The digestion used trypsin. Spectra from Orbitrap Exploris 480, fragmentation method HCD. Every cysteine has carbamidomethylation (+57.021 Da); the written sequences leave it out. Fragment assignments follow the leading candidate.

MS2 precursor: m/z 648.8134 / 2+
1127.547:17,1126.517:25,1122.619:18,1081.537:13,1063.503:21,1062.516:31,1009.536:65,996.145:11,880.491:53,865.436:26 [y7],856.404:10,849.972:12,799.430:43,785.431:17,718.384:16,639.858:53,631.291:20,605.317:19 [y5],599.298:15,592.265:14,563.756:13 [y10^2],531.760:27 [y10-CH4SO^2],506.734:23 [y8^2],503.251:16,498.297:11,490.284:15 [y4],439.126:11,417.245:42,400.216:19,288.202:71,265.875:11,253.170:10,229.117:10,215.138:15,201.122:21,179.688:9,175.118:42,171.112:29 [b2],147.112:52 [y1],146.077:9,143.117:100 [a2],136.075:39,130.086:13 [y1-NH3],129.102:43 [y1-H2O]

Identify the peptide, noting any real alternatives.
GIGGM[+15.9949]M[+15.9949]LDTLEK, 99%

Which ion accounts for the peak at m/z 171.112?
What appears at m/z 171.112 is b2, namely the first 2 residues (GI), charge 1+.